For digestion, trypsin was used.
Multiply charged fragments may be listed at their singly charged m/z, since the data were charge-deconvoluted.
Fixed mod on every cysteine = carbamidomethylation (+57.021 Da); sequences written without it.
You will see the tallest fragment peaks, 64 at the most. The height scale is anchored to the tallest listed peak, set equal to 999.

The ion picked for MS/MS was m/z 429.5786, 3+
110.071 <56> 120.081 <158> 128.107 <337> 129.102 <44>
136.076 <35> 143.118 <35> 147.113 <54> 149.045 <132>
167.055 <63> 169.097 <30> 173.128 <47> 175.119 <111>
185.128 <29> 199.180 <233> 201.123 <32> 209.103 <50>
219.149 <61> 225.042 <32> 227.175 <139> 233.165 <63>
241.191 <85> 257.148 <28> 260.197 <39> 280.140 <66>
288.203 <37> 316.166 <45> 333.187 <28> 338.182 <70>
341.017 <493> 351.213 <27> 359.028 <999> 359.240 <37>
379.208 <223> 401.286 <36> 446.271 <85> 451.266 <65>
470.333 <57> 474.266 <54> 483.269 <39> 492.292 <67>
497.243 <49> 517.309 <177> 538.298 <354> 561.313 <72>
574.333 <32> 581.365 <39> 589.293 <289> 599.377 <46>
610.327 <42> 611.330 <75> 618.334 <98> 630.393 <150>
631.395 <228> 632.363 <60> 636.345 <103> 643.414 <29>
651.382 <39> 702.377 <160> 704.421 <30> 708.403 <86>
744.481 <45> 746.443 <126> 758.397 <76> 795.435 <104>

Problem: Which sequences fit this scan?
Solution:
* HAAVISGLSLYR, near certain

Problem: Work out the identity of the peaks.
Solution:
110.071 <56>[imm. H] 120.081 <158>[?] 128.107 <337>[?] 129.102 <44>[?]
136.076 <35>[imm. Y] 143.118 <35>[?] 147.113 <54>[?] 149.045 <132>[?]
167.055 <63>[?] 169.097 <30>[?] 173.128 <47>[?] 175.119 <111>[y1]
185.128 <29>[?] 199.180 <233>[?] 201.123 <32>[?] 209.103 <50>[b2]
219.149 <61>[?] 225.042 <32>[?] 227.175 <139>[?] 233.165 <63>[?]
241.191 <85>[?] 257.148 <28>[?] 260.197 <39>[?] 280.140 <66>[b3]
288.203 <37>[?] 316.166 <45>[?] 333.187 <28>[?] 338.182 <70>[y2]
341.017 <493>[?] 351.213 <27>[a4] 359.028 <999>[?] 359.240 <37>[?]
379.208 <223>[b4] 401.286 <36>[?] 446.271 <85>[?] 451.266 <65>[y3]
470.333 <57>[?] 474.266 <54>[?] 483.269 <39>[?] 492.292 <67>[b5]
497.243 <49>[?] 517.309 <177>[?] 538.298 <354>[y4] 561.313 <72>[b6-H2O]
574.333 <32>[?] 581.365 <39>[?] 589.293 <289>[?] 599.377 <46>[?]
610.327 <42>[?] 611.330 <75>[?] 618.334 <98>[b7-H2O] 630.393 <150>[?]
631.395 <228>[?] 632.363 <60>[?] 636.345 <103>[b7] 643.414 <29>[?]
651.382 <39>[y5] 702.377 <160>[?] 704.421 <30>[?] 708.403 <86>[y6]
744.481 <45>[?] 746.443 <126>[?] 758.397 <76>[?] 795.435 <104>[y7]

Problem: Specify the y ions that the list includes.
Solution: y1, y2, y3, y4, y5, y6 and y7.

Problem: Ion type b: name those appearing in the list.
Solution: b2, b3, b4, b5 and b7.

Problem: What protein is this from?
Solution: THO complex subunit 5B (LOC104240433, A0A1U7Y466, Nicotiana sylvestris), residues 438 to 449 (not unique: other genes encoding it, 2).

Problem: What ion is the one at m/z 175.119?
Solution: The ion observed at m/z 175.119 is y1. It represents the last residue (R), charge 1+.